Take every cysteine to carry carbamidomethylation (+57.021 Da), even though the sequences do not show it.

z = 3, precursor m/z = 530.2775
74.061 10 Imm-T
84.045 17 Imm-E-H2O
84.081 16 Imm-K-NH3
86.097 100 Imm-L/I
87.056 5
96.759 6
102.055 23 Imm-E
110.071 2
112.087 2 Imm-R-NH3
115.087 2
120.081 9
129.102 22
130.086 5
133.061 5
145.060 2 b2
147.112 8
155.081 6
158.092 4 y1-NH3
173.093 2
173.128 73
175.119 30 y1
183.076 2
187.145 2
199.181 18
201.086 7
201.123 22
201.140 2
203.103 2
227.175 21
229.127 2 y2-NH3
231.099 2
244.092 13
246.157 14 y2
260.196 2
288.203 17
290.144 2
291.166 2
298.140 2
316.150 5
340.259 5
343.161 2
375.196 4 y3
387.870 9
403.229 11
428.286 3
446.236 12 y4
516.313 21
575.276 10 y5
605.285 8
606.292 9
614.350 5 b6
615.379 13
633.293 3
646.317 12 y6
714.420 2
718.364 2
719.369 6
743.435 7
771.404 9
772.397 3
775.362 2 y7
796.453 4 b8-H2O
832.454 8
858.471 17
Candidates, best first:
1. SGIKIDVTEAEAEAR (almost certain, 99%)
PTMs: none
Theoretical neutral mass: 1587.8104 Da
Precursor mass error: +0.2 ppm
Cleavages seen: 9 of 14
Protein: E1 ubiquitin-activating enzyme (TRIADDRAFT_25768, B3RWM5)
Residues whose order the peaks leave open: S1-G2, I3-D6, V7-T8
Probable co-eluting peptide: SLDQVLLDR (2+, m/z 529.80): b2 201.123, y2 290.144, b3 316.150, y3 403.229, y4 516.313, y5 615.379, y6 743.435, y7 858.471

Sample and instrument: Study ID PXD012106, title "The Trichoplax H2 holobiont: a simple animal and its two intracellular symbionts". Origin (species): Trichoplax sp. H2. Experimental condition: material: whole animals. The proteins were cleaved with trypsin. Instrument used: Q Exactive. Fragmentation used: HCD.